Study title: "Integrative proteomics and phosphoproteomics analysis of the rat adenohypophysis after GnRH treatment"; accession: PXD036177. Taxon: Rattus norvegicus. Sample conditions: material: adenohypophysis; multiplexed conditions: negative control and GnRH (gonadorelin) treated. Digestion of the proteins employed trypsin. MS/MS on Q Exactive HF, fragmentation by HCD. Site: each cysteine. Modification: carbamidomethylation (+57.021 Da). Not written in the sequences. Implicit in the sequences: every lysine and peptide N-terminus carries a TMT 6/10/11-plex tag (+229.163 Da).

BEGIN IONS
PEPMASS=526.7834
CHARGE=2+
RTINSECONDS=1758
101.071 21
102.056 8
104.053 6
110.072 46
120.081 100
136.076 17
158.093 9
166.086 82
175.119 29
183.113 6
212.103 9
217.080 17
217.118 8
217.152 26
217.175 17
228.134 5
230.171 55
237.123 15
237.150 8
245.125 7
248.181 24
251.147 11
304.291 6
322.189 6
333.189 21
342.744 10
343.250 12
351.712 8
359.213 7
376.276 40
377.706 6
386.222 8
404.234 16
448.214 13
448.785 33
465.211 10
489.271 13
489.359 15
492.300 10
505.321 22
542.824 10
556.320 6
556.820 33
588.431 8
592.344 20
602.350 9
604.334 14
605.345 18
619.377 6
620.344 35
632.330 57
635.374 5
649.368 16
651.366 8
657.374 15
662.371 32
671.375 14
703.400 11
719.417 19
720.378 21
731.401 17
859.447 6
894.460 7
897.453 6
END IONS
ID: LFDDASR (favoured)
Assigned peaks:
m/z 120.081: imm(F)
m/z 158.093: y1-17
m/z 175.119: y1
m/z 230.171: intact tag
m/z 245.125: y2-17
m/z 333.189: y3
m/z 343.250: b1
m/z 448.214: y4
m/z 605.345: b3
m/z 720.378: b4